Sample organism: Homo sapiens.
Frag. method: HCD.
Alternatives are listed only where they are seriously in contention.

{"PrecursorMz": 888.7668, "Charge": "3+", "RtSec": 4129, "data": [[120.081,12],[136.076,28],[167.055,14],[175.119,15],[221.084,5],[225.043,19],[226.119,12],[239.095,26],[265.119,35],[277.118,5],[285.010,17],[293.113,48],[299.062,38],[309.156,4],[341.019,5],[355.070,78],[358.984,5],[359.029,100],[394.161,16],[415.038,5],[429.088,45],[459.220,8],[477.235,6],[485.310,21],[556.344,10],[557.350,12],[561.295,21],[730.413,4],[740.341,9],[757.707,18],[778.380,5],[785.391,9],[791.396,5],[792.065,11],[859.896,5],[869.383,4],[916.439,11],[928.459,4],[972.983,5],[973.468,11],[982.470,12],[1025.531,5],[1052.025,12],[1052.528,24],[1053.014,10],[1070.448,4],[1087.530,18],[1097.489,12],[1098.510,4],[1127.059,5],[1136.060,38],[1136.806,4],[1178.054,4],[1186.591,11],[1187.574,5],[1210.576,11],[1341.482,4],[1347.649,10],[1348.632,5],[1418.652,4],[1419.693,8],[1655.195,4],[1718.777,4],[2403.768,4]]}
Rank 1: YETPAGTILYHAHLDIEAFTMDR [very strong, 99%]
Formula: C120H178N30O37S
Precursor error: +3.6 ppm
Share of listed intensity explained: 42%
Source protein: Argininosuccinate synthase (ASS1, P00966)
Residues: 282-304
Measured neutral mass: 2663.279 Da
Assignments: 293.113 b2 | 1136.060 y20++ | 265.119 a2 | 136.076 Y immonium | 1052.528 y18++ isotope | 1087.530 y19++ | 757.707 y20+++ | 394.161 b3 | 175.119 y1 | 982.470 y8 | 120.081 F immonium | 1052.025 y18++ | 226.119 int. PAG | 1097.489 y9 | 916.439 y15++ | 1186.591 y21++ | 1210.576 y10 | 1347.649 y11 | 740.341 y6 | 791.396 y21+++ | 778.380 y13++ | 859.896 y14++ | 1127.059 y20-H2O++ | 972.983 y16++ | 1418.652 y12 | 1178.054 y21-NH3++ | 869.383 y7 | 1718.777 y14